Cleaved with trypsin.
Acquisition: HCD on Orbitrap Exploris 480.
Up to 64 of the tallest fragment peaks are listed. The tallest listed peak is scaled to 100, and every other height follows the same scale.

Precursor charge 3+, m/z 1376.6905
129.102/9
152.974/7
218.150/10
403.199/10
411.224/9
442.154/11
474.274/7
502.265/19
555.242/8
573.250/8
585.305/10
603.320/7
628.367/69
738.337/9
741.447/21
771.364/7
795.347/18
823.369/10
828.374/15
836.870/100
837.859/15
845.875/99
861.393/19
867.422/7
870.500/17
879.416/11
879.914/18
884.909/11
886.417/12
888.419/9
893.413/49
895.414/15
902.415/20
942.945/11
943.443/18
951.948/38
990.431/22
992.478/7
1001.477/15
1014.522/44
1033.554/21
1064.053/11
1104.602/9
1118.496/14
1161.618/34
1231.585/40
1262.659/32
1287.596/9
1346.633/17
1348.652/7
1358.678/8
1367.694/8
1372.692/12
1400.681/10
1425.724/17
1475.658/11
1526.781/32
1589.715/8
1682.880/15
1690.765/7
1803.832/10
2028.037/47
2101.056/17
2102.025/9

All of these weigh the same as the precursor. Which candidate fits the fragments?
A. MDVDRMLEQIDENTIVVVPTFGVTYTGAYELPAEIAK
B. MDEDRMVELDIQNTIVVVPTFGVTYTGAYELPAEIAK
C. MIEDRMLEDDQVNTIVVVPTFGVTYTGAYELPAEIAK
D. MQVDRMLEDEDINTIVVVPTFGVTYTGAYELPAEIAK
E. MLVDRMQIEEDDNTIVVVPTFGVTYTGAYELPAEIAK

Choice A (MDVDRMLEQIDENTIVVVPTFGVTYTGAYELPAEIAK).

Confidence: very strong, 99%
Peak identities:
218.15,y2
628.37,y6
741.45,y7
870.50,y8
1033.55,y9
1104.60,y10
1161.62,y11
1262.66,y12
1425.72,y13
1526.78,y14
1682.88,y16
2028.04,y19
1014.52,y19²⁺
1064.05,y20²⁺
861.39,b7
990.43,b8
1118.50,b9
1231.59,b10
1346.63,b11
1475.66,b12
738.34,b12²⁺
1589.72,b13
795.35,b13²⁺
1690.77,b14
845.88,b14²⁺
1803.83,b15
902.42,b15²⁺
951.95,b16²⁺
1001.48,b17²⁺
2101.06,b18
129.10,y1-H2O
836.87,b14-H2O²⁺
893.41,b15-H2O²⁺
942.95,b16-H2O²⁺
943.44,b16-NH3²⁺
992.48,b17-H2O²⁺
403.20,internal PTFG
411.22,internal ELPA
502.27,internal PTFGV